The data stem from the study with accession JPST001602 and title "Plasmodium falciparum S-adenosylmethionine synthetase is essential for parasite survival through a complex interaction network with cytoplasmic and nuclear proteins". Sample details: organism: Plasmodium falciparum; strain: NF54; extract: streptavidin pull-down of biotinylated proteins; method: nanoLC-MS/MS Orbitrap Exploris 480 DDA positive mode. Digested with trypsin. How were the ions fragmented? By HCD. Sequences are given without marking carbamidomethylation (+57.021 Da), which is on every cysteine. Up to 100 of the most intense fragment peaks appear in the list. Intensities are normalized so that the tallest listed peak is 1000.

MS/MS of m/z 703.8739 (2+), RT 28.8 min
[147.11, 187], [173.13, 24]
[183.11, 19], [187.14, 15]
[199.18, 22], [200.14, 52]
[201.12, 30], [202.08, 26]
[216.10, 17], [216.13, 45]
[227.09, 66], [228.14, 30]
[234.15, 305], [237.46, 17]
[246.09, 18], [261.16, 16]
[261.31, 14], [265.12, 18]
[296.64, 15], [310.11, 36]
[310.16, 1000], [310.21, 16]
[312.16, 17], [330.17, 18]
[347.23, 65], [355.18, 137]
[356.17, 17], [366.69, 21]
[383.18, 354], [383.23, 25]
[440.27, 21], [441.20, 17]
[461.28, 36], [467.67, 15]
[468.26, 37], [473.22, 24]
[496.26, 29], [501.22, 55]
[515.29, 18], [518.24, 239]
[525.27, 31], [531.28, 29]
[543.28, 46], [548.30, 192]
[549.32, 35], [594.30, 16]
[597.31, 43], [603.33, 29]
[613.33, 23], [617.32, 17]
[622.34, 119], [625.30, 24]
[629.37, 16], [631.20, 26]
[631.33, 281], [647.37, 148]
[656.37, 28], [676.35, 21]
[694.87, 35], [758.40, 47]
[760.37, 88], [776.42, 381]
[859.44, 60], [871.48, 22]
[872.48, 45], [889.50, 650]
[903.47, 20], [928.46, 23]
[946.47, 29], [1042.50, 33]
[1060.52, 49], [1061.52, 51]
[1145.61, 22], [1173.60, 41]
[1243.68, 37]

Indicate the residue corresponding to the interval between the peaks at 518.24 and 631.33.
The interval measures 113.09 and matches leucine or isoleucine (L/I), residue mass 113.08.

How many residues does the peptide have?
Residue count: 10.

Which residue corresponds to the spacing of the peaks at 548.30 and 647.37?
Between the peaks lies a gap of 99.07, matching valine (V), for which the residue mass is 99.07.

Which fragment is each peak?
y1 (147.11) | int(LS-CO) (173.13) | int(LS-H2O) (183.11) | int(NL-CO) (200.14) | int(LS) (201.12) | int(SN) (202.08) | y2-H2O (216.13) | int(NL) (228.14) | y2 (234.15) | y3 (347.23) | y4 (461.28) | b2-NH3 (501.22) | b2 (518.24) | y5-NH3 (531.28) | y5 (548.30) | int(K(bio)IE) (597.31) | a3 (603.33) | y9^2 (622.34) | b3 (631.33) | y6 (647.37) | p-H2O^2 (694.87) | y7-H2O (758.40) | b4 (760.37) | y7 (776.42) | b5 (859.44) | y8 (889.50) | b6-H2O (928.46) | b6 (946.47) | b7 (1060.52) | b7 iso1 (1061.52) | a8 (1145.61) | b8 (1173.60) | y9 (1243.68)

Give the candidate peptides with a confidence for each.
YK(bio)IEVSNLSK
Est. probability: 90%

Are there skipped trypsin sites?
There are none.

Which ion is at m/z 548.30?
The peak at m/z 548.30 is assigned to y5, which represents the last 5 residues (SNLSK), charge 1+.

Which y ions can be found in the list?
y1, y2, y3, y4, y5, y6, y7, y8 and y9.